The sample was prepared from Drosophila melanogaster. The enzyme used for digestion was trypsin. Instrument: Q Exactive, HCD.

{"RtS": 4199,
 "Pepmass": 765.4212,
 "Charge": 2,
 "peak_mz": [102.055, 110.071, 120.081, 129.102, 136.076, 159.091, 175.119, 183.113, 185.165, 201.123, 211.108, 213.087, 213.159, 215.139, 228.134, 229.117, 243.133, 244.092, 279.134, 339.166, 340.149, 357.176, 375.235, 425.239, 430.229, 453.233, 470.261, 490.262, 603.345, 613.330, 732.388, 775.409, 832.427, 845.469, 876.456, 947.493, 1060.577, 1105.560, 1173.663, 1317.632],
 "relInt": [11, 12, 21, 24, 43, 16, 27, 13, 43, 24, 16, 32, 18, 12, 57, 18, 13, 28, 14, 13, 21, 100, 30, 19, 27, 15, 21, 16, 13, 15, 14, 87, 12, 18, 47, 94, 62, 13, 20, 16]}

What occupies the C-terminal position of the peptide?
That is arginine (R).

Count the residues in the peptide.
Number of residues: 13.

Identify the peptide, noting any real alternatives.
#1 LNELLATPIFNER - 99%

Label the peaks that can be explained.
102.055 → Imm-E
120.081 → Imm-F
175.119 → y1
211.108 → b2-NH3
215.139 → int EL-CO
228.134 → b2
243.133 → int EL
244.092 → int NE
339.166 → b3-H2O
340.149 → b3-NH3
357.176 → b3
453.233 → b4-NH3
470.261 → b4
775.409 → y6
876.456 → y7
947.493 → y8
1060.577 → y9
1173.663 → y10

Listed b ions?
b2, b3 and b4.

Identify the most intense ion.
The peak at m/z 357.176 comes from b3, that is, the first 3 residues (LNE), charge 1+.

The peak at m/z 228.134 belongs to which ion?
The annotation at m/z 228.134 is b2, which stands for the first 2 residues (LN), charge 1+.